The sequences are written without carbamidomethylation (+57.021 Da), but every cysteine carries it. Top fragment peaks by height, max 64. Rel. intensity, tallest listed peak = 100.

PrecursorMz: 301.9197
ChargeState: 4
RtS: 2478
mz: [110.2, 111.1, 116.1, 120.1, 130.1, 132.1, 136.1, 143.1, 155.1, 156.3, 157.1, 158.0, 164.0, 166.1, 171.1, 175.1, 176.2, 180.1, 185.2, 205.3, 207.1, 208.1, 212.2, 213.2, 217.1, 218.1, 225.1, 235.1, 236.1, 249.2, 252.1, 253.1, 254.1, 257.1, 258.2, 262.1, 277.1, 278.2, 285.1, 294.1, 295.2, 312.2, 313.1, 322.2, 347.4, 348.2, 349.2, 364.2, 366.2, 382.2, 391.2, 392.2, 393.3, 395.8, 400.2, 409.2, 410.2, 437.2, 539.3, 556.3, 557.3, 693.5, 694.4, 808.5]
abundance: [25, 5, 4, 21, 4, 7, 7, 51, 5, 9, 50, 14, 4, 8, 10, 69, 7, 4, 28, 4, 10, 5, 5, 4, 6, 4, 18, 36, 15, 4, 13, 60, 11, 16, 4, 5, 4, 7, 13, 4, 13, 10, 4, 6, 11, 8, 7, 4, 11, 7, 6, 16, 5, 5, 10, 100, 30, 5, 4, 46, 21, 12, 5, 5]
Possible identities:
  VIAIDHFPHR | 99%
Modifications: none
Monoisotopic mass: 1203.6513 Da
Intensity explained: 53%
Bond coverage: 6 of 9
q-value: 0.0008
Annotated peaks: 175.1 -> y1 | 312.2 -> y2 | 409.2 -> y3 | 556.3 -> y4 | 693.5 -> y5 | 347.4 -> y5²⁺ | 808.5 -> y6 | 257.1 -> b5²⁺ | 157.1 -> y1-H2O | 294.1 -> y2-H2O | 295.2 -> y2-NH3 | 391.2 -> y3-H2O | 392.2 -> y3-NH3 | 539.3 -> y4-NH3 | 185.2 -> a2 | 110.2 -> H immonium | 120.1 -> F immonium | 393.3 -> y3-NH3+i | 410.2 -> y3+i | 557.3 -> y4+i | 694.4 -> y5+i

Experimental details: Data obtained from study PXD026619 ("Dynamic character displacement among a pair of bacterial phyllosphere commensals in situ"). Species in the dataset: Rhizobium sp. Leaf68 and Sphingomonas sp. Leaf257. The proteins underwent trypsin digestion. Acquired on Orbitrap Fusion with HCD. Fragment m/z values are accurate only to about 0.5.